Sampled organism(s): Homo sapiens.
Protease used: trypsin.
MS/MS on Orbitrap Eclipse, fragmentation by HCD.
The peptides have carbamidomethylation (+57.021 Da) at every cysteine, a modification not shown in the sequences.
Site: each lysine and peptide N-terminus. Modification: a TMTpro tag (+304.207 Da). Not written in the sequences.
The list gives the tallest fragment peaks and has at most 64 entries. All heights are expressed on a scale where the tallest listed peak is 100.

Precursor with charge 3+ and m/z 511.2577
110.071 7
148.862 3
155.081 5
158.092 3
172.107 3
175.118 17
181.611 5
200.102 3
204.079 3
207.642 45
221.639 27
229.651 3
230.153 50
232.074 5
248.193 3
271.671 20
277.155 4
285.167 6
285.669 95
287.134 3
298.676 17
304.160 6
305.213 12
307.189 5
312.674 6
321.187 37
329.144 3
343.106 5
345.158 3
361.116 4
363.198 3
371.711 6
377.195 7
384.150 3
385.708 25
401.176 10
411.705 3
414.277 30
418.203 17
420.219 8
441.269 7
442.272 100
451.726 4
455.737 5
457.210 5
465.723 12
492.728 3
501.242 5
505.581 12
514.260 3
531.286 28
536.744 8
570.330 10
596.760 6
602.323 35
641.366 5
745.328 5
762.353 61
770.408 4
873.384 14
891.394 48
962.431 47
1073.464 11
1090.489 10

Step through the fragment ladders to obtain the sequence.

Given a precursor m/z of 511.2577 and a charge of 3+, the neutral mass equals 1530.751 Da.

Series: y; read from: C-terminus; start: water plus a proton (19.018):
y1 175.118: +156.100 = R
y2 304.160: +129.042 = E
y3 418.203: +114.043 = N
y4 531.286: +113.083 = L/I
y5 602.323: +71.037 = A
y6 762.353: +160.030 = C(+57.02)
y7 891.394: +129.041 = E
y8 962.431: +71.037 = A
y9 1090.489: +128.058 = Q
Step from the last y ion to MH+: 441.27 = H with the terminal +304.21

b series, read from the N-terminus, beginning at a proton (1.007):
b1 442.272: +441.265 = H with the terminal +304.21
b2 570.330: +128.058 = Q
b3 641.366: +71.036 = A
b4 770.408: +129.042 = E

The matched peptide is HQAECALNER, calculated mass 1530.753 Da. Note that the steps do not separate L from I.

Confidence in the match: 0.99
Assigned peaks:
| m/z | ion |
|---|---|
| 442.27 | b1 |
| 285.67 | b2^2 |
| 762.35 | y6 |
| 891.39 | y7 |
| 962.43 | y8 |
| 321.19 | b3^2 |
| 602.32 | y5 |
| 414.28 | a1 |
| 531.29 | y4 |
| 221.64 | b1^2 |
| 385.71 | b4^2 |
| 175.12 | y1 |
| 418.20 | y3 |
| 873.38 | y7-18 |
| 465.72 | b5^2 |
| 305.21 | intact tag |
| 505.58 | precursor-17^3 |
| 1073.46 | y9-17 |
| 1090.49 | y9 |
| 401.18 | y3-17 |
| 570.33 | b2 |
| 536.74 | y9-18^2 |
| 110.07 | immonium H |
| 377.20 | b4-17^2 |
| 304.16 | y2 |
| 312.67 | b3-17^2 |
| 457.21 | b5-17^2 |
| 641.37 | b3 |
| 501.24 | b6^2 |
| 232.07 | int. CA |
| 745.33 | y6-17 |
| 343.11 | int. AEC-18 |
| 770.41 | b4 |
| 277.16 | b2-17^2 |
| 361.12 | int. AEC |
| 172.11 | int. QA-28 |
| 204.08 | int. CA-28 |
| 514.26 | y4-17 |
| 345.16 | int. CAL |
| 329.14 | int. QAE |
| 158.09 | y1-17 |
| 492.73 | b6-17^2 |
| 287.13 | y2-17 |
| 200.10 | int. QA |